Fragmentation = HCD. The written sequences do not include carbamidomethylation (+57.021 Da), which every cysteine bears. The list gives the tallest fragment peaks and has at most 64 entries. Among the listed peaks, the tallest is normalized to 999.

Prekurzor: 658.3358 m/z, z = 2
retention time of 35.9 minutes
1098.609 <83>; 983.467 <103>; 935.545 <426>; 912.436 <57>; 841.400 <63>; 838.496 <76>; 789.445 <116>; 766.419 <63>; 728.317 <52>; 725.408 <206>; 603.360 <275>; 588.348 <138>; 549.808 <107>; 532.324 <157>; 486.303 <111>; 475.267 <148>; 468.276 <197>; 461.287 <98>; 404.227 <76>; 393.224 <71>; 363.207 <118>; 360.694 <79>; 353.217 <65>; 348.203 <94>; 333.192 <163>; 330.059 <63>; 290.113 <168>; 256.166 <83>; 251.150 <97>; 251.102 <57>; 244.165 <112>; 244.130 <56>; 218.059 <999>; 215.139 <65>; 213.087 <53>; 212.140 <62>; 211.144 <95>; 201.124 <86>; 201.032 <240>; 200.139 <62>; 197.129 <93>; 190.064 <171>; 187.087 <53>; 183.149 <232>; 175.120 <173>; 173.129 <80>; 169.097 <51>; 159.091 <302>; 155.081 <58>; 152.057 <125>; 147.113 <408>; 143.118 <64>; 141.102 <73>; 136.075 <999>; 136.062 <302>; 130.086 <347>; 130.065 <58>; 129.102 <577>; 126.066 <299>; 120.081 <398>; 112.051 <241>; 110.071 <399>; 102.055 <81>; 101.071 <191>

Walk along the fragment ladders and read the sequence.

The precursor m/z of 658.3358 at charge 2+ translates to a neutral mass of 1314.657 Da.

y series, read from the C-terminus, beginning at water plus a proton (19.018):
y1 147.113: +128.095 = K
y2 333.192: +186.079 = W
y3 404.227: +71.035 = A
y4 475.267: +71.040 = A
y5 588.348: +113.081 = L/I
y6 725.408: +137.060 = H
y7 838.496: +113.088 = L/I
y8 935.545: +97.049 = P
y9 1098.609: +163.064 = Y
Last y ion to whole peptide (MH+): 217.06 = a gap (could be C(+57.02) + G, in either order)

Start at 1.007 (a proton) and follow the b series from the N-terminus:
b2 218.059: +217.052 = a gap (could be C(+57.02) + G, in either order)
b ion 728.317: +510.258 = a stretch of undetermined residues
b ion 841.400: +113.083 = L/I
b ion 912.436: +71.036 = A
b ion 983.467: +71.031 = A
MH+ - H2O - last b ion: 314.19 = a gap (could be K + W, in either order)

Putting the steps together: [gap 217.052]YPLHLAAWK. This is not a full sequence. I and L are not distinguished.

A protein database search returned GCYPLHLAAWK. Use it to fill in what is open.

Gap 217.052 -> GC(cam) (217.052)
The whole peptide comes to 1314.654 Da, against 1314.657 measured.

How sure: 0.99
Peak labels:
136.075,imm. Y
218.059,b2
129.102,y1-H2O
935.545,y8
147.113,y1
110.071,imm. H
130.086,y1-NH3
159.091,imm. W
603.360,PLHLAA internal
183.149,PL-CO internal
725.408,y6
468.276,y8^2
190.064,a2
333.192,y2
532.324,PLHLA internal
475.267,y4
588.348,y5
363.207,y6^2
549.808,y9^2
983.467,b9
461.287,PLHL internal
251.150,LH internal
211.144,PL internal
348.203,PLH internal
1098.609,y9
256.166,LAA internal
838.496,y7
404.227,y3
393.224,HLAA internal
841.400,b7
912.436,b8
728.317,b6